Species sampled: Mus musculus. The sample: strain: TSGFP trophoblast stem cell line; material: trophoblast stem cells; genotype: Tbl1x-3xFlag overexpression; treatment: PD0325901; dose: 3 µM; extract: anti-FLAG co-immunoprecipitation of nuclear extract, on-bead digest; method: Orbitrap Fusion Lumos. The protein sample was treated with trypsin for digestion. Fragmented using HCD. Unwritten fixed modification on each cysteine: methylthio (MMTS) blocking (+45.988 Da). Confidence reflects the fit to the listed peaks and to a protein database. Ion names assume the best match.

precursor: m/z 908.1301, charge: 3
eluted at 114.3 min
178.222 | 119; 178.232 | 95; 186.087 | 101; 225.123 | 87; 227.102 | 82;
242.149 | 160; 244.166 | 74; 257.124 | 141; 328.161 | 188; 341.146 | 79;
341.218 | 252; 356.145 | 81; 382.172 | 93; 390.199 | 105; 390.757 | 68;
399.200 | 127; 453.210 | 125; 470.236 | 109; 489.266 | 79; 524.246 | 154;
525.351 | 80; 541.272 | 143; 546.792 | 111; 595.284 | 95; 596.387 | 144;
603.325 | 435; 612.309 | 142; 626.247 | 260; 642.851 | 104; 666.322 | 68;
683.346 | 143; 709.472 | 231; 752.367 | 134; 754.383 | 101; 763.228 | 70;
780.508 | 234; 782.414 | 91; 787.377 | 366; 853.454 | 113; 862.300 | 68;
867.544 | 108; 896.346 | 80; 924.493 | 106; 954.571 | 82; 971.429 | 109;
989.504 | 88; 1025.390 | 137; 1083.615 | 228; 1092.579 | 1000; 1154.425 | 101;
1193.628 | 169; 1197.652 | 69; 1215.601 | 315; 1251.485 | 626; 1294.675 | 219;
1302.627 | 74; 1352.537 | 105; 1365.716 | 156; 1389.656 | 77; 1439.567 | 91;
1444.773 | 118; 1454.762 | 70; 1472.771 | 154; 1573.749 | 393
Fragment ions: y2+ +PK at 244.166; y3+ +P at 341.218; y7+ at 782.414; y8+ +A at 853.454; y9+ +A at 924.493; y11+ +PA at 1092.579; y11++ at 546.792; y12+ +T at 1193.628; y13+ +T at 1294.675; y14+ +A at 1365.716; b2+ +NA at 186.087; b3+ +A at 257.124; b4+ +A at 328.161; b5+ +A at 399.200; b6+ +A at 470.236; b7+ +A at 541.272; b8+ +A at 612.309; b9+ +A at 683.346; b10+ +A at 754.383; b5-NH3+ at 382.172; b6-NH3+ at 453.210; b7-NH3+ at 524.246; b8-NH3+ at 595.284; b9-NH3+ at 666.322
Interpretation: NAAAAAAAAAATATSTAATTPAAAAQQNPPK
Probability correct: 0.99
Molecular formula: C113H188N36O42
Theoretical neutral mass: 2721.3682 Da
Intensity explained: 40%
Backbone bonds with an ion: 18 of 30
Protein: F-box-like/WD repeat-containing protein TBL1X (Tbl1x, Q9QXE7)
Location: 109-139
Termini: one end was not made by the enzyme